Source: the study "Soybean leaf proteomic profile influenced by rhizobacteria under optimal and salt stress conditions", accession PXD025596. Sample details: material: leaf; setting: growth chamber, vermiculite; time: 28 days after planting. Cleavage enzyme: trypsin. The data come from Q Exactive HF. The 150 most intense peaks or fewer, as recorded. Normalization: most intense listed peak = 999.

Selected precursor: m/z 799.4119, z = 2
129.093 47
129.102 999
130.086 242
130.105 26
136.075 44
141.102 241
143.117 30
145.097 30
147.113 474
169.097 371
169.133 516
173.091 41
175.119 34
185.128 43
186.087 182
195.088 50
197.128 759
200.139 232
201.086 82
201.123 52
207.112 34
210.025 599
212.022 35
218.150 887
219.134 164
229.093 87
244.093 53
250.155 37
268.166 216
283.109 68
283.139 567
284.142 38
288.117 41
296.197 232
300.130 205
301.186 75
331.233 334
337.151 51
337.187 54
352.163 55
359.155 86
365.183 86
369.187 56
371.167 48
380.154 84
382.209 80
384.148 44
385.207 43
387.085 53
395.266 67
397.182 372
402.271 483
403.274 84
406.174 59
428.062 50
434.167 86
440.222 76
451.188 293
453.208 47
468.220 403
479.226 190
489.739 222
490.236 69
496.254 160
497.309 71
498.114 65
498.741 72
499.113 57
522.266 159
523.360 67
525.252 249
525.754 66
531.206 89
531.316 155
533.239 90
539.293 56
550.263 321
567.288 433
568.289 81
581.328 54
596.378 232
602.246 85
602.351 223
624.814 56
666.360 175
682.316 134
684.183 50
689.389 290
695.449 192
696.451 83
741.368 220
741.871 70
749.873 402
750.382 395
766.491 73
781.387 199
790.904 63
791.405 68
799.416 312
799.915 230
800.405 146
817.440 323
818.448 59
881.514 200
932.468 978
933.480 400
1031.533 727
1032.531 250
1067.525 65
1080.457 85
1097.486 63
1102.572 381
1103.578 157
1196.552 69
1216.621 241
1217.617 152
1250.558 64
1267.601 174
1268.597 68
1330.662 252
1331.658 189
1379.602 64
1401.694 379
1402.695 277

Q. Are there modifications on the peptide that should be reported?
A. No, none.

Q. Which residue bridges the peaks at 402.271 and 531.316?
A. That is a gap of 129.045, so it matches glutamate (E) (residue mass 129.043).

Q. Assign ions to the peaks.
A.
147.113 → y1+ +K
218.150 → y2+ +A
331.233 → y3+ +L
402.271 → y4+ +A
531.316 → y5+ +E
602.351 → y6+ +A
689.389 → y7+ +S
817.440 → y8+ +Q
932.468 → y9+ +D
1031.533 → y10+ +V
1102.572 → y11+ +A
1216.621 → y12+ +N
1330.662 → y13+ +N
1401.694 → y14+ +A
749.873 → y15++ +P
197.128 → b2+ +VP
268.166 → b3+ +A
382.209 → b4+ +N
496.254 → b5+ +N
567.288 → b6+ +A
666.360 → b7+ +V
781.387 → b8+ +D
1067.525 → b11+ +QSA
1196.552 → b12+ +E
1267.601 → b13+ +A
129.102 → y1-H2O+
130.086 → y1-NH3+
200.139 → y2-H2O+
201.123 → y2-NH3+
741.368 → y15-NH3++
250.155 → b3-H2O+
365.183 → b4-NH3+
479.226 → b5-NH3+
550.263 → b6-NH3+
1250.558 → b13-NH3+
169.133 → a2+
539.293 → a6+
790.904 → prec-NH3++
799.416 → prec++
141.102 → internal PA-CO
169.097 → internal PA
173.091 → internal AE-CO
185.128 → internal AL
186.087 → internal AN
201.086 → internal AE
229.093 → internal NN
244.093 → internal DQ
283.139 → internal PAN
288.117 → internal SAE
300.130 → internal ANN
359.155 → internal SAEA
371.167 → internal ANNA
385.207 → internal AEAL
397.182 → internal PANN
468.220 → internal PANNA
130.105 → y1-H2O+ isotope
284.142 → internal PAN isotope
403.274 → y4+ isotope
568.289 → b6+ isotope
741.871 → y15-NH3++ isotope
791.405 → prec-NH3++ isotope
799.915 → prec++ isotope
818.448 → y8+ isotope
1032.531 → y10+ isotope
1103.578 → y11+ isotope
1217.617 → y12+ isotope
1268.597 → b13+ isotope
1331.658 → y13+ isotope
1402.695 → y14+ isotope

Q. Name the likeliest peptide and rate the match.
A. VPANNAVDQSAEALAK, probability 0.99

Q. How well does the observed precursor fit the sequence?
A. m/z calculated: 799.4127. Resulting error: -0.9 ppm.

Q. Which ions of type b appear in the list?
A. b2, b3, b4, b5, b6, b7, b8, b11, b12 and b13.